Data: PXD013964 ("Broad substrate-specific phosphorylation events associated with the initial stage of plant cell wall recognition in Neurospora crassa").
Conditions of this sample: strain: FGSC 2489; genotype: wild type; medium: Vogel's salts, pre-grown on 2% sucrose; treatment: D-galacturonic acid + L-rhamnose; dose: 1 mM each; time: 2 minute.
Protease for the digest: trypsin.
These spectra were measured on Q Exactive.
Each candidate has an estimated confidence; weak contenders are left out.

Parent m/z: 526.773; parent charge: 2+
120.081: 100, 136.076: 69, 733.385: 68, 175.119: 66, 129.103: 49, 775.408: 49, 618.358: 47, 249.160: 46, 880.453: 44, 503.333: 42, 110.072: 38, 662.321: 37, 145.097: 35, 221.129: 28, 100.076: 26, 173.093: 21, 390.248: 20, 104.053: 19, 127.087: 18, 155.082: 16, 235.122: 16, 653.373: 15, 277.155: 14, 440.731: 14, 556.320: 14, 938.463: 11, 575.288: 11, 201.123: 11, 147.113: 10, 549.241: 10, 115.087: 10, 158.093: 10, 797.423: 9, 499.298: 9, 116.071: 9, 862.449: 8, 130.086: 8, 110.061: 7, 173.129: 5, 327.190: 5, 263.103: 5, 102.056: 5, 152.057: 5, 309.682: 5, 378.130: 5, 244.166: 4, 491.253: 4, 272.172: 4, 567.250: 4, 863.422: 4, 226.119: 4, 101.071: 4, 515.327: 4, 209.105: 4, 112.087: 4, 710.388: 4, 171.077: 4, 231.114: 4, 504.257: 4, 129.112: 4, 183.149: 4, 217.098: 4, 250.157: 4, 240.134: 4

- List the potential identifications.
  ATFDDLSKR
Reliability: very strong

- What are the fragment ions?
  175.119,y1
390.248,y3
503.333,y4
618.358,y5
309.682,y5++
733.385,y6
880.453,y7
440.731,y7++
491.253,y8++
173.093,b2
158.093,y1-NH3
862.449,y7-H2O
863.422,y7-NH3
155.082,b2-H2O
145.097,a2
173.129,int LS-CO
201.123,int LS
263.103,int FD
378.130,int FDD
112.087,imm R-NH3
120.081,imm F
129.112,imm R

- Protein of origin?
  Signal recognition particle subunit SRP68 (NCU10927, A7UWE1), residues 368 to 376.